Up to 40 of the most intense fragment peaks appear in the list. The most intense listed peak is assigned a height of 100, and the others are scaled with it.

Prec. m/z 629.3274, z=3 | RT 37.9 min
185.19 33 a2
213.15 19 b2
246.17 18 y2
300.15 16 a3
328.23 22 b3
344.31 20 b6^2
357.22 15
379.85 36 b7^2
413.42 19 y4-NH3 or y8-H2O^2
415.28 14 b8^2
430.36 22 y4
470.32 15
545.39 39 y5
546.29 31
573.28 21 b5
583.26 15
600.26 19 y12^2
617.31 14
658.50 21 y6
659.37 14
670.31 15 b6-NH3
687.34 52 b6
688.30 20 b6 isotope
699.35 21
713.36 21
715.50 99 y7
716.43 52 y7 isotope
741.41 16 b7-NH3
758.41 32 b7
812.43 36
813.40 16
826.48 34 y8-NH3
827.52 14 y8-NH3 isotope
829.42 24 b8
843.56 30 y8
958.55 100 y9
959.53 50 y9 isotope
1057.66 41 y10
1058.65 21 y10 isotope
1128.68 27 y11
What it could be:
1) IVDMNNAAVDQGIDALVK, very high
Modifications: none
Precursor mass error: -0.6 ppm
Intensity explained: 83%
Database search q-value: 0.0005
Measured neutral mass: 1884.960 Da
Order not fixed by the main ion series: I1-V2, M4-N5, A15-L16, V17-K18

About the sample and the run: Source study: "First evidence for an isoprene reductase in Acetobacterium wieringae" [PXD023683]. Conditions of this sample: organism: enrichment culture (Acetobacterium wieringae and Comamonas sp.); material: cells; medium: H2/bicarbonate minimal medium; treatment: isoprene; time: 10 days. The protein sample was treated with trypsin for digestion. These are HCD spectra acquired on Orbitrap Fusion Lumos. Fragments were measured at unit resolution, so match them within 0.5 m/z.